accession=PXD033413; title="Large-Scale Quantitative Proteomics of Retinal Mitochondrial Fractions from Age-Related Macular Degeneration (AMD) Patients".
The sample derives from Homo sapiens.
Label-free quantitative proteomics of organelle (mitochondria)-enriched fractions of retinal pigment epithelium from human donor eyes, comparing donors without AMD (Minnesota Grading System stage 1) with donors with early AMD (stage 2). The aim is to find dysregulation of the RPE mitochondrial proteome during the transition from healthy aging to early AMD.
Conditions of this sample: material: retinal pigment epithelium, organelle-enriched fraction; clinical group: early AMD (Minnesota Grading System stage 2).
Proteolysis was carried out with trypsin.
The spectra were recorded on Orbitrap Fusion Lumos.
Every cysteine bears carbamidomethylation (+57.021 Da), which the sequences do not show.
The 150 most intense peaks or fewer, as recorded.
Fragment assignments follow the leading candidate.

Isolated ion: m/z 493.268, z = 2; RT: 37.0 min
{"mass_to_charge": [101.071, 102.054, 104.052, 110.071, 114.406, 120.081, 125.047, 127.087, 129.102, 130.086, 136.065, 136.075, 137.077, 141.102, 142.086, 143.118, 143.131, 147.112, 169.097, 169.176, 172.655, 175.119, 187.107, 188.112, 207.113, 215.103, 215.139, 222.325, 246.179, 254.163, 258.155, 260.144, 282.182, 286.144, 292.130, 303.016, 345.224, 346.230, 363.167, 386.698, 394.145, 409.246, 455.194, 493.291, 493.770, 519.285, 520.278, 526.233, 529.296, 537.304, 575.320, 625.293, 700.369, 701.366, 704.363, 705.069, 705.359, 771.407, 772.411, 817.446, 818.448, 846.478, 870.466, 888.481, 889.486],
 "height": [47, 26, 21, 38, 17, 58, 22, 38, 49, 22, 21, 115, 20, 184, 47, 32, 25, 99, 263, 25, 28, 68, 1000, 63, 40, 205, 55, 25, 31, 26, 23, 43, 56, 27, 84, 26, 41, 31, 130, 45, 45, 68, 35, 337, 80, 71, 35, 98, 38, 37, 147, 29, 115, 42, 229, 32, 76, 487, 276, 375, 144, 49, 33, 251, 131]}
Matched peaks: imm E 102.054 | a2+ 141.102 | b2+ 169.097 | y1+ 175.119 | b3+ 282.182 | y3+ 345.224 | y5+ 575.320 | y6+ 704.363 | y7+ 817.446 | y7+ 13C 818.448 | y8-H2O+ 870.466 | y8+ 888.481 | y8+ 13C 889.486
Suggested sequence: PALETEGLR 99%
PTMs: none; Chemical formula: C42H72N12O15; Calculated monoisotopic mass: 984.5240 Da; Bonds covered: 6 of 8; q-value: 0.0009; Protein: Selenoprotein S (SELENOS, Q9BQE4); Organism: Homo sapiens; Order taken from the database: T5-E6, G7-L8